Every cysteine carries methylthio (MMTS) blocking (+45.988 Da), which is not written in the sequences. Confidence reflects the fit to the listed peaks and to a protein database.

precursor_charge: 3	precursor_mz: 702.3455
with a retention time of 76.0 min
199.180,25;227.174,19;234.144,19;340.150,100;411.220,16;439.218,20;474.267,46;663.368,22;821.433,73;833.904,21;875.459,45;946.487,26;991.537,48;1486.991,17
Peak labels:
b(3): 340.150
y(8): 821.433
y(10): 991.537
y(6): 663.368
y(16)^2: 833.904
b(4): 439.218
y(2): 234.144
y(8)^2: 411.220
Match: [Gln->pyro-Glu]-QEVVSTDDKEGLSATQTVSK [0.90]
Modified residues: cyclisation to pyroglutamate on the N-terminus
Chemical formula: C87H145N23O37
Theoretical neutral mass: 2104.0172 Da
Precursor error: -1.2 ppm
Bonds covered: 6 of 19
Organism: Saccharomyces cerevisiae

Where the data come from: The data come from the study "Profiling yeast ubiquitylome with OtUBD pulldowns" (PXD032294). Biological source: Saccharomyces cerevisiae. Experimental condition: material: whole cell lysate, affinity pulldown eluate; medium: YPD; time: mid-exponential phase. The enzyme used for digestion was trypsin. Data were collected on Q Exactive.